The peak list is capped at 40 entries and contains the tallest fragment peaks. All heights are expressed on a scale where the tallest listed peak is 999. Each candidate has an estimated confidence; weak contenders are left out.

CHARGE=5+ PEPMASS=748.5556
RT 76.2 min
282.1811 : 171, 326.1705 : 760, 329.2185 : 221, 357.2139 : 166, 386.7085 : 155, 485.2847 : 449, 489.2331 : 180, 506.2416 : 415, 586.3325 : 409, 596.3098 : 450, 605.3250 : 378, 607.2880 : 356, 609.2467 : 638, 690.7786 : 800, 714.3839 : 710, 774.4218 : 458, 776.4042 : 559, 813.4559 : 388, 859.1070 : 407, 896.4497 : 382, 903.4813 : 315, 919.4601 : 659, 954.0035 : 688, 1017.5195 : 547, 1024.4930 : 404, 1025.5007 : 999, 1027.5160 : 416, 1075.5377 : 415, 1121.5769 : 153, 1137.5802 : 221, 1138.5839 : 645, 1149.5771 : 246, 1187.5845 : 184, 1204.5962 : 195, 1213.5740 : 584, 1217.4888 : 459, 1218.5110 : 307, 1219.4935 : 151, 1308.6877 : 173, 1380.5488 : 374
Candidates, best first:
* KCCNHPYM[+15.9949]IE[-18.0106]YPIDPVTQEFKIDEELVTNSGK | speculative
Neutral mass: 3737.742 Da
Assigned peaks: y6 at 605.3250; y11 at 1204.5962; y16^2 at 919.4601; y18^2 at 1017.5195; b10 at 1217.4888; b10^2 at 609.2467; b11 at 1380.5488; b11^2 at 690.7786; y5-17 at 489.2331; y11-17 at 1187.5845; internal-PID at 326.1705; internal-KID at 357.2139

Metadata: The sample derives from Mus musculus. Recorded for this sample: material: nuclear extract; extract: GFP-trap immunoprecipitate. Peptides were generated by digestion with trypsin. Spectra were acquired by HCD fragmentation; the instrument was Q Exactive HF-X.